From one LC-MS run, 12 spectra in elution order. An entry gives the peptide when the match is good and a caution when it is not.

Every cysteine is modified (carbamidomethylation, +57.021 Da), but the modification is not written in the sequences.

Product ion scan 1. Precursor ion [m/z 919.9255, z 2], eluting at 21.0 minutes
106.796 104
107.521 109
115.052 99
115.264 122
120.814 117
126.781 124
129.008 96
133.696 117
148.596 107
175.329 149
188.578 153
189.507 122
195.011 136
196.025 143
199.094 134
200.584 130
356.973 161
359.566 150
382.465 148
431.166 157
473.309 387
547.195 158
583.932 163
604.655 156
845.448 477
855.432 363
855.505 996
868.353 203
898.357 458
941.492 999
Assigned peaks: nothing assigned
Best hit: none found

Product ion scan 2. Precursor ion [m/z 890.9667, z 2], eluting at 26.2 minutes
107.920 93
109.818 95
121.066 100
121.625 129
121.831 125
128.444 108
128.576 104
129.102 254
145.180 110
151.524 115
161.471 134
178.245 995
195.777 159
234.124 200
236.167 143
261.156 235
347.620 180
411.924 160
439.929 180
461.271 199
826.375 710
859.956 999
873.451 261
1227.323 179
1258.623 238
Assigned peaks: nothing assigned
Best hit: not identified

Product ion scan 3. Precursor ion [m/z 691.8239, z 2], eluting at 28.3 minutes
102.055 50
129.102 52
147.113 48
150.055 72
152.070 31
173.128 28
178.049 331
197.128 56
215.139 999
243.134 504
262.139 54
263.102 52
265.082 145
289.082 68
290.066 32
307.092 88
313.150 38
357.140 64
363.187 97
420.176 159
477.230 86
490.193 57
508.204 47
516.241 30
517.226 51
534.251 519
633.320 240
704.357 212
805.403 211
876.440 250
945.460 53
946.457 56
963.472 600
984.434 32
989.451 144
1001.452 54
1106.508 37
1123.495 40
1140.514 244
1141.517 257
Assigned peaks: nothing assigned
Best hit: unidentified

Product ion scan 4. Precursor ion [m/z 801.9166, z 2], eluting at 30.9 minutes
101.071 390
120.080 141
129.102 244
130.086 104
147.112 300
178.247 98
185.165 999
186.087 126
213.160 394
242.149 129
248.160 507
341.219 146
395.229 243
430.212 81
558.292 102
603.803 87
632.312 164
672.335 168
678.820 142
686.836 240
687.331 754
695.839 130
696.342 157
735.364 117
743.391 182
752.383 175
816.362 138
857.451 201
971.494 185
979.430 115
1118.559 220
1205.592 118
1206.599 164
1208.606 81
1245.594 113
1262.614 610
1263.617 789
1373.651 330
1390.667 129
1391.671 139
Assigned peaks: nothing assigned
Best hit: no confident match

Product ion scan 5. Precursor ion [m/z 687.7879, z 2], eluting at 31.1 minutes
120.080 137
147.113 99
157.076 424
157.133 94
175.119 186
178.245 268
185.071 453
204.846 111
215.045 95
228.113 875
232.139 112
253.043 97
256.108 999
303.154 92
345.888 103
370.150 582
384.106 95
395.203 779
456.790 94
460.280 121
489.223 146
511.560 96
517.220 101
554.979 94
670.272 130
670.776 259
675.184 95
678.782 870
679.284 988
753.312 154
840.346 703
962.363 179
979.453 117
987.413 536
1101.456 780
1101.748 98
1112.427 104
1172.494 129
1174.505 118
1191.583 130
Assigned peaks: nothing assigned
Best hit: no reliable match

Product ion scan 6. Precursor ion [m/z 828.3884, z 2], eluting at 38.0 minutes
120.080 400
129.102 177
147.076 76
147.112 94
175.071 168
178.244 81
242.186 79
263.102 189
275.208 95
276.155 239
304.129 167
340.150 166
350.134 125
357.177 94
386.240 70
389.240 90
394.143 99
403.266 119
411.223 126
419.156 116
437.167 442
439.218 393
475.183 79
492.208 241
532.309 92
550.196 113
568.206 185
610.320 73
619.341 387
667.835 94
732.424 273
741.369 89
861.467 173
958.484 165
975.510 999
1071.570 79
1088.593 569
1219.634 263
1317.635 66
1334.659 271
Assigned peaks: nothing assigned
Best hit: none found
Part of the spectrum fits: SSFDMINELSEQKK (2+, m/z 828.40): 147.112 is y1+, 175.071 is b2+, 275.208 is y2+, 403.266 is y3+, 437.167 is b4+, 532.309 is y4+, 568.206 is b5+, 619.341 is y5+, 732.424 is y6+, 861.467 is y7+, 975.510 is y8+, 1088.593 is y9+, 1219.634 is y10+, 1334.659 is y11+

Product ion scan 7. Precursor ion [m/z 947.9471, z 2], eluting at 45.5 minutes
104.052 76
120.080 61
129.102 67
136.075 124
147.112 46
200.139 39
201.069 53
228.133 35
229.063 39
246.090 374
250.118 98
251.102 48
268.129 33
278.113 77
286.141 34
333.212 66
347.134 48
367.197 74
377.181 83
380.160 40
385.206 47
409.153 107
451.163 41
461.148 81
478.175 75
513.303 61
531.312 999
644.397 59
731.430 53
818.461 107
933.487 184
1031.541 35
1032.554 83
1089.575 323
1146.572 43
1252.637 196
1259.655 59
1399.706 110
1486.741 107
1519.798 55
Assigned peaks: 147.112 is y1+ +K, 333.212 is y3+ +SV, 933.487 is y9+, 1032.554 is y10+ +V, 1089.575 is y11+ +G, 1252.637 is y12+ +Y, 1399.706 is y13+ +F, 1486.741 is y14+ +S, 246.090 is b2+ +MN, 409.153 is b3+ +Y, 129.102 is y1-H2O+, 229.063 is b2-NH3+, 478.175 is b4-H2O+, 251.102 is int(YS), 268.129 is int(GVE-H2O), 286.141 is int(GVE), 104.052 is Imm-M, 120.080 is Imm-F, 136.075 is Imm-Y
Best hit: MNYSFYGVEGSIP[Oxidation]TSVK (prob. 0.90)
Matched intensity: 50%
Bond coverage: 9 of 16
Residues whose order the peaks leave open: M1-N2, E9-T14, S15-V16
Probable co-eluting peptide: NYVFIIDEINRGDISK (2+, m/z 948.50): 278.113 is b2+, 377.181 is b3+, 1031.541 is y9+, 1146.572 is y10+, 1259.655 is y11+, 1519.798 is y13+

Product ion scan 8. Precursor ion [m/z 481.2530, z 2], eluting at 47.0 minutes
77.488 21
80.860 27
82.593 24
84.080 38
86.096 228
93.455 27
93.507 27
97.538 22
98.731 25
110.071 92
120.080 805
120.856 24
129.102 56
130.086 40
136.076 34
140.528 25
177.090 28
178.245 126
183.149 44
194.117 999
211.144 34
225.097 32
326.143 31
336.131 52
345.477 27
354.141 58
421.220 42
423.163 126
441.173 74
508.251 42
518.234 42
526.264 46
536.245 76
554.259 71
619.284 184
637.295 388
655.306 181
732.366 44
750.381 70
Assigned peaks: nothing assigned
Best hit: none found

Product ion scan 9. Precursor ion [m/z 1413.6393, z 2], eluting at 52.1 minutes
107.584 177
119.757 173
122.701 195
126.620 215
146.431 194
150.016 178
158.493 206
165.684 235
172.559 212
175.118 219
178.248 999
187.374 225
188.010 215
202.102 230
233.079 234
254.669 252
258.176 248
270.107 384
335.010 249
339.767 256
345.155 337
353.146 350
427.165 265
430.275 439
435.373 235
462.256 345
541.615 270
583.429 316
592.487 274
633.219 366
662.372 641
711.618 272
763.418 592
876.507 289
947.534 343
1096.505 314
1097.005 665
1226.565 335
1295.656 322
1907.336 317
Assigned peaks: nothing assigned
Best hit: not identified

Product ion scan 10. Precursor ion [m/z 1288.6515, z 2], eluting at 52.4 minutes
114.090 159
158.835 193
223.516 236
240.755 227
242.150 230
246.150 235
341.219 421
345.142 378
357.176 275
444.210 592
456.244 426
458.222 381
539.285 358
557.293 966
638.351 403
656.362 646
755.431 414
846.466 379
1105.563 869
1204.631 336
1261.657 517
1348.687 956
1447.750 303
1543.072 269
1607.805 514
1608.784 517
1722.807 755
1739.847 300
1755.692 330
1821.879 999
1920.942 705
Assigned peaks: nothing assigned
Best hit: none found

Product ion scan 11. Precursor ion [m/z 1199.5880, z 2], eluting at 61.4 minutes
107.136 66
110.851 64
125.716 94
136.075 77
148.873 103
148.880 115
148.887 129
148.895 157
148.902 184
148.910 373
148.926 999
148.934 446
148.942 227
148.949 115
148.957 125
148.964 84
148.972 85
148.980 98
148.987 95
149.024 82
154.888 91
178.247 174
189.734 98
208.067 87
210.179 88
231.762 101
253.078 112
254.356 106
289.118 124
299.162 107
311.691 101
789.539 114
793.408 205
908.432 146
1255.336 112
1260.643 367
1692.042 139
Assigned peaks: nothing assigned
Best hit: not identified

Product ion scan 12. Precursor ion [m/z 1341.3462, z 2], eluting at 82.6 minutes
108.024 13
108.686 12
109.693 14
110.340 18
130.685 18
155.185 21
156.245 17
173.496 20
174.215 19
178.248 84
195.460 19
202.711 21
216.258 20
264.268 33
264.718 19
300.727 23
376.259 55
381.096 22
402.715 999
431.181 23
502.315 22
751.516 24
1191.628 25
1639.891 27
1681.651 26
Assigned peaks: nothing assigned
Best hit: no confident match

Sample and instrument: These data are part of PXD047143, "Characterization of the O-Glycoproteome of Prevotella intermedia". Material from Prevotella intermedia ATCC 25611 = DSM 20706 was analysed. Sample conditions: strain: ATCC 25611. The sample was digested using trypsin. Instrument = Orbitrap Fusion Lumos.